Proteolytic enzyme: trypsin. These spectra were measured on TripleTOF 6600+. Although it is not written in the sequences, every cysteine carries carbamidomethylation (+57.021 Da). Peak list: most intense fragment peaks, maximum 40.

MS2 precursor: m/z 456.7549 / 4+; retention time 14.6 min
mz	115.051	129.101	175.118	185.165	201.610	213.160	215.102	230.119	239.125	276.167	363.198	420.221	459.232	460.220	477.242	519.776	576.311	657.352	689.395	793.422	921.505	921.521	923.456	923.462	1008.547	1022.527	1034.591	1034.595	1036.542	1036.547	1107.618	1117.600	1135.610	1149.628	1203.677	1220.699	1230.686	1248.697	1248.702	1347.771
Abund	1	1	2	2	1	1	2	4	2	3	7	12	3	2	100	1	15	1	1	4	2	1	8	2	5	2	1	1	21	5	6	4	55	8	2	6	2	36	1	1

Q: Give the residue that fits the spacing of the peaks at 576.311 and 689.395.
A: The step is 113.084; leucine or isoleucine (L/I) has residue mass 113.084 and matches it.

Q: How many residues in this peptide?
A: Length: 17 residues.

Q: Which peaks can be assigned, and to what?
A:
115.051  GG internal
175.118  y_1
185.165  IV-28 internal
201.610  y_4-18^2
213.160  IV internal
215.102  b_2
230.119  y_5-18^2
239.125  y_5^2
276.167  y_2
363.198  y_3
420.221  y_4
459.232  y_5-18
460.220  y_5-17
477.242  y_5
576.311  y_6
657.352  b_6
689.395  y_7
923.456  b_8
1008.547  a_9
1036.542  b_9
1107.618  a_10
1117.600  b_10-18
1135.610  b_10
1149.628  y_11-18
1220.699  a_11
1230.686  b_11-18
1248.697  b_11
1248.702  y_12-18
1347.771  b_12

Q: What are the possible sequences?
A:
1) VDKSQVHEIVLVGGSTR (99%)